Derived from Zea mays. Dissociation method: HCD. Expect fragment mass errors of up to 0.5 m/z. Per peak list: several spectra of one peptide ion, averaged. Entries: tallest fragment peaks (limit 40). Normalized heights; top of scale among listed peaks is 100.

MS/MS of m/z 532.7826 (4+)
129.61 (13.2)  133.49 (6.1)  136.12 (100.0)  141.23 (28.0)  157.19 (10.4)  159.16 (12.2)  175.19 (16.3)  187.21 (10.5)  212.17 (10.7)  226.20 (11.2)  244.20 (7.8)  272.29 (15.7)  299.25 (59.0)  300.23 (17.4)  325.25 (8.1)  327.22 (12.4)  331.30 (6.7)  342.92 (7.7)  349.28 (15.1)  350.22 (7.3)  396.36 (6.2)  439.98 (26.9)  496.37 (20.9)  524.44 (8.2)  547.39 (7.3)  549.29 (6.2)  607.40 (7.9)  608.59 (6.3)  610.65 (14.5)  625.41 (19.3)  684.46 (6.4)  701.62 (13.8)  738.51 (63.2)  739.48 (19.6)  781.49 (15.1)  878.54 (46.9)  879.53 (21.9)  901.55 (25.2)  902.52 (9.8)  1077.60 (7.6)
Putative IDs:
  LWAIDKPNIAQPPHGWER	firm
Modifications: none
Elemental formula: C99H146N28O25
Calculated mass: 2127.1014 Da
Annotation: y1-H2O 157.19 | immonium W 159.16 | y1 175.19 | a2 272.29 | y5^2 342.92 | y7^2 439.98 | y4 547.39 | y14^3 549.29 | y16^3 610.65 | y5 684.46 | y12^2 701.62 | y6 781.49 | y7 878.54 | y9 1077.60